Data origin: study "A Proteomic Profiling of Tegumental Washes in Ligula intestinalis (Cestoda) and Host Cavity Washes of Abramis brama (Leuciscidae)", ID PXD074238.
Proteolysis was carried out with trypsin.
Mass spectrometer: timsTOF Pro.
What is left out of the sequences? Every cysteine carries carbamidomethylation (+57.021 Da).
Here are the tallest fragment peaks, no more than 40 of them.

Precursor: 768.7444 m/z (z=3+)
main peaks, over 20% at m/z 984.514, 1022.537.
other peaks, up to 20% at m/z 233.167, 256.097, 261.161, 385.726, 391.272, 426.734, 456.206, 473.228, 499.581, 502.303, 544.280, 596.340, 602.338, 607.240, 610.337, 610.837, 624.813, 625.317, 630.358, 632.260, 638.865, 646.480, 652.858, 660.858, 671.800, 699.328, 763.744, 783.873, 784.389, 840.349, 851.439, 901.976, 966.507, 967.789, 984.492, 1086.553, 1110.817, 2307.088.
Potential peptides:
#1 LFIQTDKPLYTPEQEVQVR (90%)
Formula: C105H166N26O32 | Calculated mass: 2303.2161 Da | Error: -2.1 ppm | Share of listed intensity explained: 54% | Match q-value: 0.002 | Observed mass: 2303.211 Da | Order taken from the database: L1-F2, I3-Q4, D6-L9, P12-Q14, E15-R19
Assignments: 233.17 -> a2 | 261.16 -> b2 | 456.21 -> internal-TPEQ | 502.30 -> b4 | 610.34 -> b10 2+ | 610.84 -> b10 2+ 13C | 624.81 -> y10 2+ | 625.32 -> y10 2+ 13C | 630.36 -> y5 | 660.86 -> b11 2+ | 851.44 -> y14 2+ | 901.98 -> y15 2+ | 966.51 -> y8-H2O | 984.51 -> y8 | 1022.54 -> y17 2+